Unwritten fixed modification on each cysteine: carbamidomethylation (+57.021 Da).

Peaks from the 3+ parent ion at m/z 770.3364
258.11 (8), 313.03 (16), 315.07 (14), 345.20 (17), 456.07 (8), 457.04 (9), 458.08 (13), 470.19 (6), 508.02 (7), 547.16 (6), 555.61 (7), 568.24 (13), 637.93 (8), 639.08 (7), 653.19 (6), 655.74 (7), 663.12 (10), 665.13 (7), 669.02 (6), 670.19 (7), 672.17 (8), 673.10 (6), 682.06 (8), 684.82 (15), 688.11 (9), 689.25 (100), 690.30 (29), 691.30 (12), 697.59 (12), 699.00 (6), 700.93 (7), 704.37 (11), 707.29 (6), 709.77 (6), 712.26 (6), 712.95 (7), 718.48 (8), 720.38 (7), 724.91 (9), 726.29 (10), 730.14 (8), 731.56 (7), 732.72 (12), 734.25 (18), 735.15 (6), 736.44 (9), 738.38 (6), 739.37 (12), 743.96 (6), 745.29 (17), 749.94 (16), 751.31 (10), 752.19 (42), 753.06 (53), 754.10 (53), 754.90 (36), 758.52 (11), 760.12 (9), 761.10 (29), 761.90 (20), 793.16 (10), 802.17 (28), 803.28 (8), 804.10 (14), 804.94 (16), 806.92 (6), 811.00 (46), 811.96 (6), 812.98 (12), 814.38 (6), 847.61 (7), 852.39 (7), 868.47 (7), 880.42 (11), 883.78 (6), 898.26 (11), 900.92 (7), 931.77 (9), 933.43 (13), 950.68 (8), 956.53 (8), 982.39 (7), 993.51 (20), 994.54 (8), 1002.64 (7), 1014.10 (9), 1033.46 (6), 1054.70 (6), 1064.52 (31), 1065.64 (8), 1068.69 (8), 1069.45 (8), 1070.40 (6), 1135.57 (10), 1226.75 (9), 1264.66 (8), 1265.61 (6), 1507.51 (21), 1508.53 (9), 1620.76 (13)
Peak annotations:
m/z 689.25: y6+
m/z 345.20: y6++
m/z 802.17: y7+ +L
m/z 804.94: y15++
m/z 898.26: y17++ +AD
m/z 933.43: y18++ +A
m/z 1135.57: b12+
m/z 1264.66: b13+ +E
m/z 1507.51: b16+ +GDA
m/z 1620.76: b17+ +L
m/z 811.00: b17++
m/z 672.17: y6-NH3+
m/z 745.29: b16-H2O++
m/z 315.07: a4+
m/z 568.24: b12++ or b7-H2O+
m/z 690.30: y6+ M+1
m/z 803.28: y7+ M+1
m/z 1265.61: b13+ M+1
m/z 1508.53: b16+ M+1
Possible peptides:
  SLAATAADGDDFEGDALPEGACR [0.90]
Formula: C94H145N27O39S
Calculated mass: 2307.9914 Da
Precursor error: -1.7 ppm
Matched intensity: 30%
Cleavages seen: 7 of 22
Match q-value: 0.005
Measured neutral mass: 2307.987 Da
Stretches of unproven order: S1-T5, A7-D8, G9-F12, G14-A16, P18-R23

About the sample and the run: Peptides were produced with trypsin as the protease. For these spectra the fragmentation method was CID. Fragment m/z values are accurate only to about 0.5.